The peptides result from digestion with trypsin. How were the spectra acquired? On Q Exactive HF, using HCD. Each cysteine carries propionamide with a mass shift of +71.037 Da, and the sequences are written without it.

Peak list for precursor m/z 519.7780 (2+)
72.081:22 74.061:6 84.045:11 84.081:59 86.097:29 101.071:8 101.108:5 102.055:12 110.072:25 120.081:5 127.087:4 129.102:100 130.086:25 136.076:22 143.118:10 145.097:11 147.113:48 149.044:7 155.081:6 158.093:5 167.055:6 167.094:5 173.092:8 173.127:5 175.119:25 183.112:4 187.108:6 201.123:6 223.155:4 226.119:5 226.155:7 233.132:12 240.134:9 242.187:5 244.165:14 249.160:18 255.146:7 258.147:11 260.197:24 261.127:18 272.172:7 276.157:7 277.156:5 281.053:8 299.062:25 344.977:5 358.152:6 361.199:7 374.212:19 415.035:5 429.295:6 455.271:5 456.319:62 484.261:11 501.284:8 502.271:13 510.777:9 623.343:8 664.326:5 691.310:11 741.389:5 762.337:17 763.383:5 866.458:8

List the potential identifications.
ATDKTFVEK
Certainty: near certain
Other contenders: nothing close

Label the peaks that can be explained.
y1-H2O 129.102
imm(K-NH3) 84.081
y1 147.113
y1-NH3 130.086
imm(V) 72.081
imm(E) 102.055
y2-H2O 258.147
y8^2+ 484.261
a2 145.097
imm(E-H2O) 84.045
parent-H2O^2+ 510.777
y7 866.458
y5 623.343
b2 173.092
y2 276.157
b2-H2O 155.081
imm(T) 74.061
imm(K) 101.108
b6 664.326
imm(F) 120.081

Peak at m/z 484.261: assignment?
Assignment for m/z 484.261: y8^2+, i.e. the last 8 residues (TDKTFVEK), charge 2+.

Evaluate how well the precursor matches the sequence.
The error is +2.0 ppm relative to the theoretical m/z of 519.7769.